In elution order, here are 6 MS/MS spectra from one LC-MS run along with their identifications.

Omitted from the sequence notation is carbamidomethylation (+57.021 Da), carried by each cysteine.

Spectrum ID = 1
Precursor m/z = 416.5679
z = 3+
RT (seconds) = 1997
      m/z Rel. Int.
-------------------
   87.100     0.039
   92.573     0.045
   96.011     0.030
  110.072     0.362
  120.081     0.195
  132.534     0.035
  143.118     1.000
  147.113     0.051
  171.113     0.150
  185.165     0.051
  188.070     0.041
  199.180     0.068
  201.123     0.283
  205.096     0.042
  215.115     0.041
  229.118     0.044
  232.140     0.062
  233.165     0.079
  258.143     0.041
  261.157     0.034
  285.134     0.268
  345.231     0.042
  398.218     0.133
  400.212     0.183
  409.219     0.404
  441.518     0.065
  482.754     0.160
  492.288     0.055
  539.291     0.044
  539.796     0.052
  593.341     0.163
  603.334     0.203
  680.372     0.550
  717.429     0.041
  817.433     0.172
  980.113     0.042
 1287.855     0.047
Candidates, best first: {"GLIFHSTFIGR": "99%"}
Modified residues: none; Calculated monoisotopic mass: 1246.6822 Da; Matched intensity: 77%; Source protein: Nucleolar protein 56 (NOP56, O00567); Order taken from the database: G1-L2, F8-I9, G10-R11
Interpreted peaks: imm(H) 110.072, imm(F) 120.081, a2 143.118, b2 171.113, y2-17 215.115, y2 232.140, internal IF-28 233.165, internal IF 261.157, internal FH 285.134, internal IFH 398.218, y7-18^2 400.212, y7^2 409.219, y8^2 482.754, y4 492.288, y9^2 539.291, y9^2 13C 539.796, y5 593.341, y6 680.372, y7 817.433

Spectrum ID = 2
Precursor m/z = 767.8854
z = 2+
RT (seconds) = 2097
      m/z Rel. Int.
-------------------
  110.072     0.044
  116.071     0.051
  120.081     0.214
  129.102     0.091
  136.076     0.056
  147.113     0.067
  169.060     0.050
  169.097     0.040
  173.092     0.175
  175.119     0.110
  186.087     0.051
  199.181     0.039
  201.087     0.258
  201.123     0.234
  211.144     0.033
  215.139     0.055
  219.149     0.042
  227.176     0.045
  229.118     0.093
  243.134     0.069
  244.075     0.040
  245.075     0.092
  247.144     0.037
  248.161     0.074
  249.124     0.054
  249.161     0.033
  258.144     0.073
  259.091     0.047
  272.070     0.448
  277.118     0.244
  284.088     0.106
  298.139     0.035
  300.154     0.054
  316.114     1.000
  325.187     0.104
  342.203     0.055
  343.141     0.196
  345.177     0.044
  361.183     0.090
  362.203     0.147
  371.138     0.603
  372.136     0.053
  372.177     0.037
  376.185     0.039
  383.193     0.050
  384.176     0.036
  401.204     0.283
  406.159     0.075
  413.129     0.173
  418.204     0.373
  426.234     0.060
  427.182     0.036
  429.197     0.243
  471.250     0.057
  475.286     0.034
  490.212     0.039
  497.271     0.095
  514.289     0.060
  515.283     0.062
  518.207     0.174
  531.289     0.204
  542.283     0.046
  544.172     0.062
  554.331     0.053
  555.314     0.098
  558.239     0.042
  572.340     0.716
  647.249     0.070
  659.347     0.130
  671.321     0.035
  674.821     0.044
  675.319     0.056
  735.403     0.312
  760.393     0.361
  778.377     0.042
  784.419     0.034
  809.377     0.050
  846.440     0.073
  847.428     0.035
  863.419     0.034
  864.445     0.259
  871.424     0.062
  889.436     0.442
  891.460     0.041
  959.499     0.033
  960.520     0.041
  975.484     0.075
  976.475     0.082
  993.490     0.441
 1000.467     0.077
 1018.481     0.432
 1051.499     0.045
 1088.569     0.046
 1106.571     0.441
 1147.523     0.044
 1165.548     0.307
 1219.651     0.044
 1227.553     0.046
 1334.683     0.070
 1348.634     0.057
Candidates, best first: {"AEDILEEYPLNTK": "99%"}
Modified residues: none; Calculated monoisotopic mass: 1533.7563 Da; Matched intensity: 42%; Source protein: Extracellular matrix organizing protein FRAS1 (FRAS1, Q86XX4); Order taken from the database: A1-E2
Interpreted peaks: y1-18 129.102, imm(Y) 136.076, y1 147.113, a2 173.092, b2 201.087, y2 248.161, b3 316.114, internal PLN 325.187, internal DIL 342.203, y3-17 345.177, y3 362.203, internal LEE 372.177, a4 401.204, internal PLNT 426.234, b4 429.197, y4 475.286, a5 514.289, b5 542.283, y5-18 554.331, y5-17 555.314, y5 572.340, b6 671.321, y6 735.403, y7-18 846.440, y7 864.445, y8-18 975.484, y8 993.490, y9-18 1088.569, y9 1106.571, y10 1219.651, y11 1334.683

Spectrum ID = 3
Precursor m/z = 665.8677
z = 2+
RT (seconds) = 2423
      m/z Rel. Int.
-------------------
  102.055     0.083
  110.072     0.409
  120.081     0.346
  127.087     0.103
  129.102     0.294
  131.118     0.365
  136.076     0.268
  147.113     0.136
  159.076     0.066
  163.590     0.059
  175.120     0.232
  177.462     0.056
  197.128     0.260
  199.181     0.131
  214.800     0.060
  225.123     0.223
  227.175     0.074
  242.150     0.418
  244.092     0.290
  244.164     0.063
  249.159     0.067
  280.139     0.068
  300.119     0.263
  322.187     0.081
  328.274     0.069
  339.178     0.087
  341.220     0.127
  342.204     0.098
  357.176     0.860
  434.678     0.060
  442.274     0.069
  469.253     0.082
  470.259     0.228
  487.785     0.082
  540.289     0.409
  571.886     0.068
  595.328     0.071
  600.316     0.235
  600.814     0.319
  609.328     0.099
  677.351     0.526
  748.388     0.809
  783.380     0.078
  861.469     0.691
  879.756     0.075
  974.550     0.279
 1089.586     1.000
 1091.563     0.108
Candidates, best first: {"IQDLLAHAFFR": "99%"}
Modified residues: none; Calculated monoisotopic mass: 1329.7194 Da; Matched intensity: 74%; Source protein: Serine/threonine-protein kinase WNK4 (WNK4, Q96J92); Order taken from the database: none
Interpreted peaks: imm(H) 110.072, imm(F) 120.081, y1 175.120, internal LL-28 199.181, b2-17 225.123, internal LL 227.175, b2 242.150, internal QD 244.092, internal AHA 280.139, y2 322.187, y5^2 339.178, internal DLL 342.204, b3 357.176, y3 469.253, b4 470.259, y8^2 487.785, y4 540.289, y10-18^2 600.316, y10-17^2 600.814, y10^2 609.328, y5 677.351, y6 748.388, y7 861.469, y8 974.550, y9 1089.586

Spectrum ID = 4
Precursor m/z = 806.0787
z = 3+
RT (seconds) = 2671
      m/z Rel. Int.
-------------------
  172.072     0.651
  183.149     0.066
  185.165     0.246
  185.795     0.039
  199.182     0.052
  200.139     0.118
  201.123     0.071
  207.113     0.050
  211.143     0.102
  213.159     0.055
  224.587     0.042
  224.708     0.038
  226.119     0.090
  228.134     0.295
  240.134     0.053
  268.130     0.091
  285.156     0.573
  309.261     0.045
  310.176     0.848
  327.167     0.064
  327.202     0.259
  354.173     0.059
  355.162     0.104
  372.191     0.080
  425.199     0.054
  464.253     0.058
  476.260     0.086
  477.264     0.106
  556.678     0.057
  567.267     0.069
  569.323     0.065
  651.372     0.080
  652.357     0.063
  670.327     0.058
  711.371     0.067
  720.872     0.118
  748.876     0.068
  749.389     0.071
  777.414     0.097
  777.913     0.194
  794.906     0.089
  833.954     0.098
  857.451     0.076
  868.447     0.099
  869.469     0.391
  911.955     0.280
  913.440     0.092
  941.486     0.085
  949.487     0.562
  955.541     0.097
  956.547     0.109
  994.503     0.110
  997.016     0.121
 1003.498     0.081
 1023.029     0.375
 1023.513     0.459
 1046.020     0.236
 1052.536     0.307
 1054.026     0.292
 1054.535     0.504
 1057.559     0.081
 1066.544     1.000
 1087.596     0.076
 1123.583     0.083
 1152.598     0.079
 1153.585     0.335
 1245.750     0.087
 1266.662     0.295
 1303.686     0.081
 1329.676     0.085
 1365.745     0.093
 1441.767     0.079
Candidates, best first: {"NGLSFCAILHHFRPDLIDYK": "99%"}
Modified residues: only the fixed ones; Calculated monoisotopic mass: 2415.2158 Da; Matched intensity: 50%; Source protein: EH domain-binding protein 1 (EHBP1, Q8NDI1); Order taken from the database: N1-G2, H11-D15, Y19-K20
Interpreted peaks: b2 172.072, internal LS 201.123, b3-17 268.130, b3 285.156, y2 310.176, b4-18 354.173, b4-17 355.162, b4 372.191, y3 425.199, y5 651.372, y11^2 720.872, y12^2 777.414, y13^2 833.954, y14^2 869.469, y15^2 949.487, y16^2 1023.029, b18^2 1054.026, b18^2 13C 1054.535, y17^2 1066.544, y10 1303.686

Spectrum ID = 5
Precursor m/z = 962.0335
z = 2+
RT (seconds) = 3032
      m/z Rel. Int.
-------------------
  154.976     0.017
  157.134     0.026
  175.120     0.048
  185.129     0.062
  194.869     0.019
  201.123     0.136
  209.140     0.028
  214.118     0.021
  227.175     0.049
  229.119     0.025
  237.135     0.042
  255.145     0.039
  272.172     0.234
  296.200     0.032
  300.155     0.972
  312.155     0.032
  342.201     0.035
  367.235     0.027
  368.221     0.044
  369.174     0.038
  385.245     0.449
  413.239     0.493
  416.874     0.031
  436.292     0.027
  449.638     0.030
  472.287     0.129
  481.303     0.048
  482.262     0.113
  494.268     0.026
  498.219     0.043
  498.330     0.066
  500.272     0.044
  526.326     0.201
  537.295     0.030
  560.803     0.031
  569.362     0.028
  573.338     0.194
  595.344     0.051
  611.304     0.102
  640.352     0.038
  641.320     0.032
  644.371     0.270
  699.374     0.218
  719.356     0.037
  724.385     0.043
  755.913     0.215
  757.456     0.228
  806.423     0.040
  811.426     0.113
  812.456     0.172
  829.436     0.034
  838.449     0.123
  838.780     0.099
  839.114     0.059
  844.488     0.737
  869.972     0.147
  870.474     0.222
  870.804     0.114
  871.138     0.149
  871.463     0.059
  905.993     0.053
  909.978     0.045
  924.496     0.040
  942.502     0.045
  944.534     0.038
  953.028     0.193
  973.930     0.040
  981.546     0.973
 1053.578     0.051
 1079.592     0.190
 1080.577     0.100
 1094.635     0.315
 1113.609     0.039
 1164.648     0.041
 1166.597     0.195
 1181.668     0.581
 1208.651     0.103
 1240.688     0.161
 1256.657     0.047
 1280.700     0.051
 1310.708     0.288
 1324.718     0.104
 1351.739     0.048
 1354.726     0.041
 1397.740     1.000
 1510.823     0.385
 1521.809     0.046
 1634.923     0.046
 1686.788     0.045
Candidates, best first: {"LADILSESLHSLATSLPR": "99%"}
Modified residues: none; Calculated monoisotopic mass: 1922.0473 Da; Matched intensity: 78%; Source protein: TELO2-interacting protein 1 homolog (TTI1, O43156); Order taken from the database: L1-A2, S15-L16
Interpreted peaks: a2 157.134, y1 175.120, b2 185.129, internal LS 201.123, internal IL 227.175, internal DI 229.119, y2-17 255.145, y2 272.172, b3 300.155, internal DIL 342.201, a4 385.245, b4 413.239, y4 472.287, a5 498.330, b5 526.326, y5 573.338, b6-18 595.344, b12^2 640.352, y6 644.371, y13^2 699.374, b7-18 724.385, y14^2 755.913, y7 757.456, b8-18 811.426, y15^2 812.456, b8 829.436, y8 844.488, y16^2 869.972, y16^2 13C 870.474, b9-18 924.496, b9 942.502, precursor-18^2 953.028, y9 981.546, y10 1094.635, y11-17 1164.648, b11 1166.597, y11 1181.668, y12 1310.708, y13 1397.740, y14 1510.823

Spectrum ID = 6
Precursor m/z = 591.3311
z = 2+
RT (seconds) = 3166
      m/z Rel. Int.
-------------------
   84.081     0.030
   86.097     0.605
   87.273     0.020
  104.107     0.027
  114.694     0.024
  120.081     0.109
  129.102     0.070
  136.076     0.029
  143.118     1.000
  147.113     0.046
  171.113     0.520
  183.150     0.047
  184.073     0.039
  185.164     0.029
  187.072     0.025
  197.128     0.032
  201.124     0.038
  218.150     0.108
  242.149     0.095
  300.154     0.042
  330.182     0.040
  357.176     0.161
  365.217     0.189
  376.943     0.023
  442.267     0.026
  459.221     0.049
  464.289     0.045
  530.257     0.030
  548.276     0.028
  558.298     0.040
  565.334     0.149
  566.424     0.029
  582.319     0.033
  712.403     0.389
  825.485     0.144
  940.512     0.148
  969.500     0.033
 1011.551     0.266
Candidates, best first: {"GLAN[+0.9840]IFTVFAK": "99%"}
Modified residues: deamidation on N4; Calculated monoisotopic mass: 1180.6492 Da; Matched intensity: 89%; Source protein: Complex I assembly factor ACAD9, mitochondrial (ACAD9, Q9H845); Order taken from the database: G1-L2
Interpreted peaks: imm(K-17) 84.081, imm(L/I) 86.097, imm(F) 120.081, y1-18 129.102, a2 143.118, y1 147.113, b2 171.113, internal AN[+0.9840] 187.072, y2-17 201.124, y2 218.150, b3 242.149, internal LAN[+0.9840] 300.154, b4 357.176, y3 365.217, y4 464.289, y5 565.334, precursor-18^2 582.319, y6 712.403, y7 825.485, y8 940.512, y9 1011.551

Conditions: Organism of origin: Homo sapiens. The fragments were produced by HCD.